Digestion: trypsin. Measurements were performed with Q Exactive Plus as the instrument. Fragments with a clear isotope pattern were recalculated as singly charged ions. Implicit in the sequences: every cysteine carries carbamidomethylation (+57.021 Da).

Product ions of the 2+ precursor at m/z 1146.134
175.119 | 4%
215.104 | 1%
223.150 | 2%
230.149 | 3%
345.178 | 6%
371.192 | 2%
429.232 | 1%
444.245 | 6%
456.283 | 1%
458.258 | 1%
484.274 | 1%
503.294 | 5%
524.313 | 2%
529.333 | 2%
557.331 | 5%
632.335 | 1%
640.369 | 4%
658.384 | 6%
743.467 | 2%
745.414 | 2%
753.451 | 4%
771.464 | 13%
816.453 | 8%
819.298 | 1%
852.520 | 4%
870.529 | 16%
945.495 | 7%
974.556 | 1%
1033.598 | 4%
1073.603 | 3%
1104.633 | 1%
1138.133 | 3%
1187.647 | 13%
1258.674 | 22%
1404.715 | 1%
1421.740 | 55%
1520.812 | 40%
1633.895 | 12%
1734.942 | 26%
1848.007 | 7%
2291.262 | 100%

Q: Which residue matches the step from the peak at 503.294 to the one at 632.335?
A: The residue mass of glutamate (E) is 129.043, which matches the gap of 129.041.

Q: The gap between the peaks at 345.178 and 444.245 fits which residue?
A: The observed gap, 99.067, agrees with the residue mass of valine (V), 99.068.

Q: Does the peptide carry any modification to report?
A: No, none.

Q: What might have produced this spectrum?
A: TKDVLTLVYANKEALENTIR
Confidence: 99%
Not ruled out: n/a

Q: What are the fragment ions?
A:
y1	175.119
y4	503.294
y5	632.335
y6	745.414
y7	816.453
y8	945.495
y9	1073.603
y10	1187.647
y11	1258.674
y12	1421.740
y13	1520.812
y14	1633.895
y15	1734.942
y16	1848.007
b2	230.149
b3	345.178
b4	444.245
b5	557.331
b6	658.384
b7	771.464
b8	870.529
b9	1033.598
b10	1104.633
y12-17	1404.715
b6-18	640.369
b7-18	753.451
b8-18	852.520
a5	529.333
a7	743.467
prec	2291.262
internal-DV	215.104
internal-DVLT	429.232
internal-KDVL	456.283

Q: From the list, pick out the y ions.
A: y1, y4, y5, y6, y7, y8, y9, y10, y11, y12, y13, y14, y15 and y16.

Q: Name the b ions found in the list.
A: b2, b3, b4, b5, b6, b7, b8, b9 and b10.

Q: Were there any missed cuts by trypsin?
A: missed=2; after K2 and K12.